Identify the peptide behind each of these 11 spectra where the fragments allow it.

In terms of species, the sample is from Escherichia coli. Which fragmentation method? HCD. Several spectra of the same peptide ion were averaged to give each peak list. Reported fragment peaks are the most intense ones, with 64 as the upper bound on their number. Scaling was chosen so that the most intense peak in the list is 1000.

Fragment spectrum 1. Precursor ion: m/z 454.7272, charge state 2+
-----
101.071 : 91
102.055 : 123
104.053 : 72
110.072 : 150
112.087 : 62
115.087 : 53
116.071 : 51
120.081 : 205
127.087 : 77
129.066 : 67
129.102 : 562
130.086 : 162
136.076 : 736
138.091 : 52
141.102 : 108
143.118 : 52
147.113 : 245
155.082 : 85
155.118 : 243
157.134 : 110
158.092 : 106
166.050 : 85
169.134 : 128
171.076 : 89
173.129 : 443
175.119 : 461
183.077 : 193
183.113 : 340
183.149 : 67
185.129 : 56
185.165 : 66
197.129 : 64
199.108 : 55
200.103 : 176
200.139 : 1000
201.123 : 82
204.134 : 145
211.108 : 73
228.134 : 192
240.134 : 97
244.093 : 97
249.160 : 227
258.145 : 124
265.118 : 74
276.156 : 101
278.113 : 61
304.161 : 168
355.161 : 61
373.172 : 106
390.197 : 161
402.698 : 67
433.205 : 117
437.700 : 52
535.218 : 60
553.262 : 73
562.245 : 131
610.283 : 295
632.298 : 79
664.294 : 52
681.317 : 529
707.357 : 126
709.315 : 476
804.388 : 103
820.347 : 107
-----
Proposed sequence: NLAGYNEK (99%)
Identified fragments: 102.055 imm E | 129.102 y1-18 | 130.086 y1-17 | 136.076 imm Y | 147.113 y1 | 200.139 a2 | 211.108 b2-17 | 228.134 b2 | 258.145 y2-18 | 276.156 y2 | 373.172 y3-17 | 390.197 y3 | 553.262 y4 | 610.283 y5 | 664.294 y6-17 | 681.317 y6

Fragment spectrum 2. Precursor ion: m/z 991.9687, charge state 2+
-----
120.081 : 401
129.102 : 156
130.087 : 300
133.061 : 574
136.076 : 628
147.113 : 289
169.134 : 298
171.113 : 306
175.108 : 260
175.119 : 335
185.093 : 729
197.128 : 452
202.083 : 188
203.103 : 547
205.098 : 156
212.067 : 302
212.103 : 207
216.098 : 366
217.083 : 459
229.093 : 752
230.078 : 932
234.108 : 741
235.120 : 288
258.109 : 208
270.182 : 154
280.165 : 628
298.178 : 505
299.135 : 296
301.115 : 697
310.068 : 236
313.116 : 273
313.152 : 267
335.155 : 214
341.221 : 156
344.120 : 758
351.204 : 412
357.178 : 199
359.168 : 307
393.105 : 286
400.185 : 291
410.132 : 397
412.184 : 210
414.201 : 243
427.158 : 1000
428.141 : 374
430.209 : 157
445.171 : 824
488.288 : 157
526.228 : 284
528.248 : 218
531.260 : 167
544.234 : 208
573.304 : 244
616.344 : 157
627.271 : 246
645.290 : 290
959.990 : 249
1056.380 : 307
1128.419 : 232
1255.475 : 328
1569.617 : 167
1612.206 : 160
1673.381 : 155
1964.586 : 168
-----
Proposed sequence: NNDTVTTSAPVTAFGATTTN (90%)
Identified fragments: 120.081 imm F | 133.061 y1 | 212.067 b2-17 | 216.098 y2-18 | 217.083 y2-17 | 229.093 b2 | 234.108 y2 | 280.165 internal PVT-18 | 298.178 internal PVT | 335.155 y3 | 344.120 b3 | 357.178 internal TSAP | 427.158 b4-18 | 428.141 b4-17 | 445.171 b4 | 526.228 b5-18 | 544.234 b5 | 573.304 internal PVTAFG | 627.271 b6-18 | 645.290 b6

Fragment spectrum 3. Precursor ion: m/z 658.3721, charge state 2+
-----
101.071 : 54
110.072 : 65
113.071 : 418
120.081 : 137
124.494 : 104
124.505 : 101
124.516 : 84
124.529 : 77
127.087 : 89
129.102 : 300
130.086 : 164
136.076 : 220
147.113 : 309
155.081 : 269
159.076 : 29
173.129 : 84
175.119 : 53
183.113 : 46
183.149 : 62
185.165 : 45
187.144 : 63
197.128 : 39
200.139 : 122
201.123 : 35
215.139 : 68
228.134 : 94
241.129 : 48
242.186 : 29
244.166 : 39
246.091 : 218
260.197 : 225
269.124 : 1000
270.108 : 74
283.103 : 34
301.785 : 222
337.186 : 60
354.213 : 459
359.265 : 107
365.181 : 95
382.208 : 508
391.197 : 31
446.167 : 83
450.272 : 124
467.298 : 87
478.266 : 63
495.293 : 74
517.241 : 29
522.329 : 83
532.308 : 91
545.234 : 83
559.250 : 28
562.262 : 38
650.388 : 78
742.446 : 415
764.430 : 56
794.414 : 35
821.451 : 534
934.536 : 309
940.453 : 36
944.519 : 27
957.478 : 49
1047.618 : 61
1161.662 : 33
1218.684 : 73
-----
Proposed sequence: PGNLIGNGAYVLK (99%)
Identified fragments: 127.087 a2 | 129.102 y1-18 | 130.086 y1-17 | 136.076 imm Y | 147.113 y1 | 155.081 b2 | 200.139 internal NL-28 | 228.134 internal NL | 241.129 a3 | 242.186 y2-18 | 260.197 y2 | 269.124 b3 | 354.213 a4 | 359.265 y3 | 365.181 b4-17 | 382.208 b4 | 391.197 internal GAYV | 467.298 a5 | 478.266 b5-17 | 495.293 b5 | 522.329 y4 | 650.388 y6 | 764.430 y7 | 794.414 b9 | 821.451 y8 | 934.536 y9 | 940.453 b10-17 | 957.478 b10 | 1047.618 y10 | 1161.662 y11 | 1218.684 y12

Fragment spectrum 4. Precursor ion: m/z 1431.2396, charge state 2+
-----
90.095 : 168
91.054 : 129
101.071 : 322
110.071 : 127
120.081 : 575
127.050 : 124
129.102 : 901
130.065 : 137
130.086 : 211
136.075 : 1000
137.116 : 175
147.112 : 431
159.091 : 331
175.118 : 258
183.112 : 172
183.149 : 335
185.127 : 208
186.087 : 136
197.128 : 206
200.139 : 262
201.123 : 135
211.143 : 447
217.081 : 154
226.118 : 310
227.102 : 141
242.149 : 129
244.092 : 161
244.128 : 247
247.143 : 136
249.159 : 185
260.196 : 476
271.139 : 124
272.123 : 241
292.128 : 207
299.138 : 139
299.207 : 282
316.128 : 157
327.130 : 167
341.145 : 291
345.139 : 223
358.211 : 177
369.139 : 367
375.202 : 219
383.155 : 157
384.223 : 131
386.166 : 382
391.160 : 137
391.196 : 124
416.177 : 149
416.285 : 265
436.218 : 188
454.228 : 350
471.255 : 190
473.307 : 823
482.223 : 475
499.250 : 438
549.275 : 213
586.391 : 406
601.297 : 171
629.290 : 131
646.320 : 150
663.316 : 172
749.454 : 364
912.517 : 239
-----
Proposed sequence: N[+0.9840]GVNLFAGDKYAGLSEQALYYIGGVIK (50%) / NGVN[+0.9840]LFAGDKYAGLSEQALYYIGGVIK (40%)
Identified fragments for the first candidate: 101.071 imm Q | 120.081 imm F | 129.102 y1-18 | 130.086 y1-17 | 136.075 imm Y | 147.112 y1 | 183.112 internal LS-18 | 185.127 internal AL | 201.123 internal LS | 217.081 internal SE | 242.149 internal AGL | 244.092 internal AGD | 244.128 a3 | 260.196 y2 | 271.139 internal GVN | 272.123 b3 | 292.128 internal YAG | 299.138 internal YY-28 | 327.130 internal YY | 345.139 internal SEQ | 369.139 b4-17 | 375.202 internal NLF | 384.223 internal GVNL | 386.166 b4 | 391.160 internal FAGD | 391.196 internal YIGG | 416.177 internal SEQA | 416.285 y4 | 471.255 a5 | 473.307 y5 | 482.223 b5-17 | 499.250 b5 | 586.391 y6 | 629.290 b6-17 | 646.320 b6 | 749.454 y7 | 912.517 y8

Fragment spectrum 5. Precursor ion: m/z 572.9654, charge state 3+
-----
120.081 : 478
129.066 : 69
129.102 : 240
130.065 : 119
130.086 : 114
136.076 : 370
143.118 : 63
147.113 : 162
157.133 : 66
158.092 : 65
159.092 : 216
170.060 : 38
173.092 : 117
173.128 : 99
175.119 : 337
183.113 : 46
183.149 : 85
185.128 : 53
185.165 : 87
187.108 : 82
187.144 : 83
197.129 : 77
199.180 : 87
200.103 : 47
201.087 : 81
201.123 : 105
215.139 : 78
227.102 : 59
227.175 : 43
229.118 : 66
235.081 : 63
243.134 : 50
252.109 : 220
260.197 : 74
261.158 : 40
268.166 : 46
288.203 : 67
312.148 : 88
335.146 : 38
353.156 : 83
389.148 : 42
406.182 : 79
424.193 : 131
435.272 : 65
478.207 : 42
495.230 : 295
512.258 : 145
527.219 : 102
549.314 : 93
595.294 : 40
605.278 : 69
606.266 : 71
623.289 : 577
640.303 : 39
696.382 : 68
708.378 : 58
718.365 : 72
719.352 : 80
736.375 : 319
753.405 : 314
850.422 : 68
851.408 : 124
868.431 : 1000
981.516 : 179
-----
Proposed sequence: NHTAAQLIN[+0.9840]GFNFLR (99%)
Identified fragments: 120.081 imm F | 158.092 y1-17 | 173.092 internal TA | 175.119 y1 | 199.180 internal LI-28 | 200.103 internal AQ | 201.123 internal IN[+0.9840]-28 | 227.175 internal LI | 229.118 internal IN[+0.9840] | 235.081 b2-17 | 252.109 b2 | 261.158 internal FL | 288.203 y2 | 312.148 b6^2+ | 335.146 b3-18 | 353.156 b3 | 406.182 b4-18 | 424.193 b4 | 435.272 y3 | 478.207 b5-17 | 495.230 b5 | 549.314 y4 | 595.294 a6 | 605.278 b6-18 | 606.266 b6-17 | 623.289 b6 | 696.382 y5 | 708.378 a7 | 718.365 b7-18 | 719.352 b7-17 | 736.375 b7 | 753.405 y6 | 851.408 y7-17 | 868.431 y7 | 981.516 y8

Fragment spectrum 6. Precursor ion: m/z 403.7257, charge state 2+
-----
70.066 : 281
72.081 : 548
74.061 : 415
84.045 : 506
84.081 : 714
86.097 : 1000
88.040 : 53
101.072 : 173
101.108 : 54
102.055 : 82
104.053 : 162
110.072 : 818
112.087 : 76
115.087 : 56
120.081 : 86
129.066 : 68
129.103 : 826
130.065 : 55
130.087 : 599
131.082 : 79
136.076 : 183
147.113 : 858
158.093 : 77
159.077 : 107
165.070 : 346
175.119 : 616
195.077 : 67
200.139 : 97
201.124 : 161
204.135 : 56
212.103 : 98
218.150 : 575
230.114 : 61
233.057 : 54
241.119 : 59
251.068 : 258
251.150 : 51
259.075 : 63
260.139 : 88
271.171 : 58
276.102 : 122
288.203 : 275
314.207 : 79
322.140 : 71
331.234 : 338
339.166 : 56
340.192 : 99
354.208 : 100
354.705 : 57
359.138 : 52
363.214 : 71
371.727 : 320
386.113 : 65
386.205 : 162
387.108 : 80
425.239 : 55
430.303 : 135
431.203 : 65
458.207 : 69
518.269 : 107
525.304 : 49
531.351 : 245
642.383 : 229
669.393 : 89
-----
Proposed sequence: M[+15.9949]QTVLAK (99%)
Identified fragments: 72.081 imm V | 74.061 imm T | 84.045 imm Q-17 | 84.081 imm K-17 | 86.097 imm L/I | 101.072 imm Q | 101.108 imm K | 104.053 imm M | 129.103 y1-18 | 130.087 y1-17 | 147.113 y1 | 200.139 y2-18 | 201.124 y2-17 | 212.103 b2-64 | 218.150 y2 | 259.075 b2-17 | 276.102 b2 | 314.207 y3-17 | 331.234 y3 | 359.138 b3-18 | 371.727 prec-64^2+ | 430.303 y4 | 458.207 b4-18 | 525.304 b5-64 | 531.351 y5 | 642.383 y6-17

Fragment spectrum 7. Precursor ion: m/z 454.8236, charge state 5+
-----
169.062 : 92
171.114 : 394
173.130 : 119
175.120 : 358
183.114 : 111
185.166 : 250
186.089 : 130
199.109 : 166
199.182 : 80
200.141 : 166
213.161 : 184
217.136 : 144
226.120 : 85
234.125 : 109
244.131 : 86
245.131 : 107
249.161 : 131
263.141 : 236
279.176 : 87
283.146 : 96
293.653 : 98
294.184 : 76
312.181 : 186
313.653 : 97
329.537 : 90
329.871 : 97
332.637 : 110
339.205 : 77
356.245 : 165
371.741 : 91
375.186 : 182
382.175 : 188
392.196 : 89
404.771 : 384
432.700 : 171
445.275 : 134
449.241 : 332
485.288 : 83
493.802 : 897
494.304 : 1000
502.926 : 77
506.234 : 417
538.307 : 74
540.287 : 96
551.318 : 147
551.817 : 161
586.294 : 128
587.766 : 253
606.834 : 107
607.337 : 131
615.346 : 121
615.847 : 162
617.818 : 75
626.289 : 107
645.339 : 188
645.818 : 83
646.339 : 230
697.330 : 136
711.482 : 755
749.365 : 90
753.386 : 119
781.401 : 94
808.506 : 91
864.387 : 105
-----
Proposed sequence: NFIHISSPSLYFDYHHHR (90%)
Identified fragments: 175.120 y1 | 234.125 a2 | 293.653 y4^2+ | 312.181 y2 | 375.186 y5^2+ | 432.700 y6^2+ | 449.241 y3 | 506.234 y7^2+ | 540.287 b10-17^2+ | 586.294 y4 | 587.766 y8^2+ | 607.337 b5-18 | 749.365 y5 | 781.401 b7-18 | 864.387 y6

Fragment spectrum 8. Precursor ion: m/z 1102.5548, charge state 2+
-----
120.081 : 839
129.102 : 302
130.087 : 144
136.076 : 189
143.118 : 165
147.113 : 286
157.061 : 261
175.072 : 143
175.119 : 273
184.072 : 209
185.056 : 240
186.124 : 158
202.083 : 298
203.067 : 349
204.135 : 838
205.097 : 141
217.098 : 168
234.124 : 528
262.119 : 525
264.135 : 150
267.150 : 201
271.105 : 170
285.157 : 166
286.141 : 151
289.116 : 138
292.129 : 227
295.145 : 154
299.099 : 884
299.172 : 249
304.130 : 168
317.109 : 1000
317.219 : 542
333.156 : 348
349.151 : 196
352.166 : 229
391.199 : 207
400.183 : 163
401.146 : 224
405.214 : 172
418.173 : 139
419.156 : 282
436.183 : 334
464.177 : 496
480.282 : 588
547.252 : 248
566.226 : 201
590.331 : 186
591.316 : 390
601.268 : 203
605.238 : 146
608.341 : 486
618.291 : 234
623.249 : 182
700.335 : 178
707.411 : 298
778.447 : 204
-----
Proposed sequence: NSN[+0.9840]FFGLVDGLNFAVQYLGK (60%) / N[+0.9840]SNFFGLVDGLNFAVQYLGK (40%)
Identified fragments for the first candidate: 120.081 imm F | 129.102 y1-18 | 130.087 y1-17 | 136.076 imm Y | 147.113 y1 | 175.072 internal SN[+0.9840]-28 | 184.072 b2-18 | 185.056 b2-17 | 186.124 y2-18 | 202.083 b2 | 203.067 internal SN[+0.9840] | 204.135 y2 | 205.097 internal FG | 234.124 internal NF-28 | 262.119 internal NF | 264.135 internal QY-28 | 267.150 internal FF-28 | 285.157 internal GLN | 286.141 internal DGL | 289.116 a3 | 292.129 internal QY | 295.145 internal FF | 299.099 b3-18 | 299.172 internal AVQ | 317.109 b3 | 317.219 y3 | 333.156 internal NFA | 352.166 internal FFG | 391.199 internal VQY | 400.183 internal DGLN | 405.214 internal QYL | 436.183 a4 | 464.177 b4 | 480.282 y4 | 591.316 y5-17 | 608.341 y5 | 707.411 y6 | 778.447 y7

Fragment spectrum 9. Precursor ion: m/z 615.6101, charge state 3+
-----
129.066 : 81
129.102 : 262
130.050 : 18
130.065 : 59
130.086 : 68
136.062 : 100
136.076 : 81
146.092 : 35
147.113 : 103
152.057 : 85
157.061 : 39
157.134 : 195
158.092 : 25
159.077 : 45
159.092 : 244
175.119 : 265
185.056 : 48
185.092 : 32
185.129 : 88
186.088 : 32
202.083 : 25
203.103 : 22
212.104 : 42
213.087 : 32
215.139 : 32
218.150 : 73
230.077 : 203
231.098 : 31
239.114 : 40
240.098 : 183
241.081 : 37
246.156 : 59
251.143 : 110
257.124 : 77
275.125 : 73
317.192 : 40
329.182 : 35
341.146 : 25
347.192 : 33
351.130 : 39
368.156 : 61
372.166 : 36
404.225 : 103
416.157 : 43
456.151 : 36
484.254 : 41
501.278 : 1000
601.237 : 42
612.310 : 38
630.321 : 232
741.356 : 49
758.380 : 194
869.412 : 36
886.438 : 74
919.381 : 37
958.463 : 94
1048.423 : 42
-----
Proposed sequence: NN[+0.9840]WGQTEQQQEPSAAR (60%) / N[+0.9840]NWGQTEQQQEPSAAR (35%)
Identified fragments for the first candidate: 158.092 y1-17 | 159.077 internal SA | 159.092 imm W | 175.119 y1 | 185.092 internal PS | 186.088 internal GQ | 202.083 a2 | 203.103 internal TE-28 | 213.087 internal TE-18 | 230.077 b2 | 231.098 internal TE | 246.156 y2 | 251.143 y5^2+ | 257.124 internal QQ | 317.192 y3 | 372.166 internal WGQ | 404.225 y4 | 416.157 b3 | 456.151 b4-17 | 484.254 y5-17 | 501.278 y5 | 601.237 b5 | 612.310 y6-18 | 630.321 y6 | 741.356 y7-17 | 758.380 y7 | 869.412 y8-17 | 886.438 y8

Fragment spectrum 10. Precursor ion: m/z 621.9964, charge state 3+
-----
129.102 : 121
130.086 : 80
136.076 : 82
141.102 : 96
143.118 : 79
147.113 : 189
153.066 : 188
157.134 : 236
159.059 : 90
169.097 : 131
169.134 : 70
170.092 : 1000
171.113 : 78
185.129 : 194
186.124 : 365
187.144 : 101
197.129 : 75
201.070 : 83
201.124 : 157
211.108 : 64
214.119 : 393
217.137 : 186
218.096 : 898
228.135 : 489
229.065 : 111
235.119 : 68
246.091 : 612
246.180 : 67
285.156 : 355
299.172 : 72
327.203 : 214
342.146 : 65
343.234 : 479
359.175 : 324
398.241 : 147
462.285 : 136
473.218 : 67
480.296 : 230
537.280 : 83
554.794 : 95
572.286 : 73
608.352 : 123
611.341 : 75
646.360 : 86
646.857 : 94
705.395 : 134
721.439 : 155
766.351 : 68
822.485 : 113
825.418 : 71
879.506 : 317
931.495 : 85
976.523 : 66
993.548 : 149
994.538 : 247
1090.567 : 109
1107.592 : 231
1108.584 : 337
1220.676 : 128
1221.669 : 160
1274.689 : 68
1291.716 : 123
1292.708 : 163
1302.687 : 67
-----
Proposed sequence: NMINVALNN[+0.9840]GTLQHPVK (65%) / NMINVALN[+0.9840]NGTLQHPVK (35%)
Identified fragments for the first candidate: 129.102 y1-18 | 130.086 y1-17 | 143.118 internal VA-28 | 147.113 y1 | 157.134 internal AL-28 | 169.134 internal PV-28 | 171.113 internal VA | 185.129 internal AL | 186.124 internal NV-28 | 197.129 internal PV | 214.119 internal NV | 218.096 a2 | 228.135 internal IN | 229.065 b2-17 | 235.119 internal HP | 246.091 b2 | 246.180 y2 | 285.156 internal NVA | 299.172 internal ALN | 327.203 internal INV | 342.146 b3-17 | 343.234 y3 | 359.175 b3 | 398.241 internal INVA | 462.285 y4-18 | 473.218 b4 | 480.296 y4 | 554.794 y10^2+ | 572.286 b5 | 608.352 y5 | 611.341 y11^2+ | 646.857 y12^2+ | 721.439 y6 | 822.485 y7 | 879.506 y8 | 976.523 y9-18 | 994.538 y9 | 1090.567 y10-18 | 1108.584 y10 | 1221.669 y11 | 1274.689 y12-18 | 1292.708 y12

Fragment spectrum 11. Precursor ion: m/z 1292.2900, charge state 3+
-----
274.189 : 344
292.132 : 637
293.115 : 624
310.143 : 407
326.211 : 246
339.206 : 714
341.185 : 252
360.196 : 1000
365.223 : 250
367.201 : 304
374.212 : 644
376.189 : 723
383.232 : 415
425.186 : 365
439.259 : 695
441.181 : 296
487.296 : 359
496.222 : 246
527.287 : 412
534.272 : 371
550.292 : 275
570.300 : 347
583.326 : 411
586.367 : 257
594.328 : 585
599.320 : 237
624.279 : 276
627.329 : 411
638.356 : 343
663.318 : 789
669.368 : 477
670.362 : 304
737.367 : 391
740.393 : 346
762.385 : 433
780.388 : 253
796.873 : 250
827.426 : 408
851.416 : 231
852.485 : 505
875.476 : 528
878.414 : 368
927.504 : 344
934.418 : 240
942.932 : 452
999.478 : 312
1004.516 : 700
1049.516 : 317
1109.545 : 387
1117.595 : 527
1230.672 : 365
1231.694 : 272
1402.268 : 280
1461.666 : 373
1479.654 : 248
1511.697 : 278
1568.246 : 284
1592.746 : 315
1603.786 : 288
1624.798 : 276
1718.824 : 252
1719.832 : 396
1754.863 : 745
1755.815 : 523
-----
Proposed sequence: NYFAQLNGQDVNDLYELVLAEVEQPLLDMVMQY (90%)
Identified fragments: 292.132 y2-18 | 293.115 y2-17 | 310.143 y2 | 425.186 b3 | 441.181 y3 | 496.222 b4 | 624.279 b5 | 737.367 b6 | 851.416 b7 | 1109.545 y9 | 1461.666 b13-18 | 1479.654 b13 | 1592.746 b14 | 1755.815 b15